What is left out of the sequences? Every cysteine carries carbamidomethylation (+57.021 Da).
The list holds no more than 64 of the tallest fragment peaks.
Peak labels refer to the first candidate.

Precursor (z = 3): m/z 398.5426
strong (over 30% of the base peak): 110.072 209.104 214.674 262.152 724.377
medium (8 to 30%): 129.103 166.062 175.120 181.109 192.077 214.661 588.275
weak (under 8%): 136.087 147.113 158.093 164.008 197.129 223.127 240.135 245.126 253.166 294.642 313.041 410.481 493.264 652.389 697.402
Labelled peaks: 262.152 is y2, 110.072 is H immonium, 209.104 is b2, 181.109 is a2, 588.275 is y5, 175.120 is y1, 493.264 is y8^2, 158.093 is y1-17, 294.642 is y5^2, 245.126 is y2-17
Possible peptides: {"AHQLRPNDSR": "90%"}
Modifications: none
Elemental formula: C48H80N20O16
Calculated mass: 1192.6061 Da
Backbone bonds with an ion: 4 of 9
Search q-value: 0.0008
Measured neutral mass: 1192.606 Da
Order taken from the database: A1-H2, Q3-R5, P6-D8

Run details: Proteins were cut into peptides with trypsin. For these spectra the fragmentation method was HCD.